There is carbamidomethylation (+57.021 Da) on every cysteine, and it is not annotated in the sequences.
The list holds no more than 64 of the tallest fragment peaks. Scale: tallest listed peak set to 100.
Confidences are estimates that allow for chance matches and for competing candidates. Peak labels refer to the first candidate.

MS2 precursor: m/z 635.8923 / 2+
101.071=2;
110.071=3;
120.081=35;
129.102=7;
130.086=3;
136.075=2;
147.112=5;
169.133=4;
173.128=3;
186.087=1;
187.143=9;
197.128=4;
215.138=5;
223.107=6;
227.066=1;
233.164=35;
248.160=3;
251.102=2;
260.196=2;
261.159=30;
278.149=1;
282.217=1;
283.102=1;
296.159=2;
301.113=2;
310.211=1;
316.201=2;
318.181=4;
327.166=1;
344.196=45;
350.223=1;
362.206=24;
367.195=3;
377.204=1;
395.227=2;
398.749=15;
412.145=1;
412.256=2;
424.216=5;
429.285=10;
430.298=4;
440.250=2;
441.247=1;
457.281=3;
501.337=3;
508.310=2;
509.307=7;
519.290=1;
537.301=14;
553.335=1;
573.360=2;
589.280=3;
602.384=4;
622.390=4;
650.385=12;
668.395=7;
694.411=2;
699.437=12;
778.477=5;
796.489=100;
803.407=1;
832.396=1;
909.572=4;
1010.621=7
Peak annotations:
120.081  imm F
129.102  y1-H2O
130.086  y1-NH3
147.112  y1
187.143  internal LT-CO
197.128  internal LT-H2O
215.138  internal LT
233.164  a2
260.196  y2
261.159  b2
278.149  internal PPT-H2O
296.159  internal PPT
327.166  internal PTAG
344.196  b3-H2O
350.223  y7++
362.206  b3
367.195  internal PPTA
398.749  y8++
424.216  internal PPTAG
430.298  y4
440.250  internal PTAGI
457.281  b4-H2O
501.337  y5
537.301  internal PPTAGI
553.335  internal PTAGIL
602.384  y6
699.437  y7
778.477  y8-H2O
796.489  y8
909.572  y9
1010.621  y10
Likeliest peptide: FLTIPPTAGILK (about even) / FLTIPPTAGIIK (about even)

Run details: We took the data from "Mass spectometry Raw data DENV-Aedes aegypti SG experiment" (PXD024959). Organisms in this study: Aedes aegypti and Dengue virus. Protease for the digest: trypsin.